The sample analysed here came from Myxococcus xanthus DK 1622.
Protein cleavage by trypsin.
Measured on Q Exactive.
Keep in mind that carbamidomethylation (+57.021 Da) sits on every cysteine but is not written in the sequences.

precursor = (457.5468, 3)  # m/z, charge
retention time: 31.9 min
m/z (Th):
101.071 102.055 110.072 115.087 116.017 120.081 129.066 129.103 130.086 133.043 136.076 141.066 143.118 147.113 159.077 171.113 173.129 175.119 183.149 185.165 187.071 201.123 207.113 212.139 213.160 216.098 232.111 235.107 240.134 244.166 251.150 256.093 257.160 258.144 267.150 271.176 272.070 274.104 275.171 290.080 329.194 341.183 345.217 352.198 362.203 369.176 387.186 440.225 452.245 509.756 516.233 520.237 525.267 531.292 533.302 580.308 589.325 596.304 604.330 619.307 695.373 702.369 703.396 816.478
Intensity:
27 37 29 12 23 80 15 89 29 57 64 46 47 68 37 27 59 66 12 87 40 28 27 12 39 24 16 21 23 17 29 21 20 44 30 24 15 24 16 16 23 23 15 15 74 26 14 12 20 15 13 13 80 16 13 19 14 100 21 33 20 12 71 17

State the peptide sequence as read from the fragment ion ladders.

Precursor m/z = 457.5468, charge = 3+, neutral mass = 1369.619 Da.

y ions read from the C-terminal end; the starting point is water plus a proton (19.018):
y1 147.113: +128.095 = K
y2 275.171: +128.058 = Q
y3 362.203: +87.032 = S
y4 525.267: +163.064 = Y
y5 596.304: +71.037 = A
y6 695.373: +99.069 = V
Step from the last y ion to MH+: 675.25 = residues not identified by this step

Start at 1.007 (a proton) and follow the b series from the N-terminus:
b? 187.071: +186.064 = a gap that fits W, or A + D, or E + G (order open)
b? 274.104: +87.033 = S
b? 387.186: +113.082 = L/I
b? 516.233: +129.047 = E

Between the cleavages of b 516.233 and y 695.373, by the precursor mass: 160.03 = C(+57.02)

From these steps alone: (186.064 Da)SLECVAYSQK. Mass does not tell L from I, so L stands for either.

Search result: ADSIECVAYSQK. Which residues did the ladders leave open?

- AD: calculated 186.064, observed 186.064
The whole peptide comes to 1369.618 Da, against 1369.619 measured.

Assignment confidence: 99%
Explained peaks: 147.113 y1 +K | 275.171 y2 +Q | 362.203 y3 +S | 525.267 y4 +Y | 596.304 y5 +A | 695.373 y6 +V | 187.071 b2 +AD | 274.104 b3 +S | 387.186 b4 +I | 516.233 b5 +E | 129.103 y1-H2O | 130.086 y1-NH3 | 257.160 y2-H2O | 258.144 y2-NH3 | 256.093 b3-H2O | 369.176 b4-H2O | 159.077 a2 | 101.071 Q immonium | 102.055 E immonium | 133.043 C(cam) immonium | 136.076 Y immonium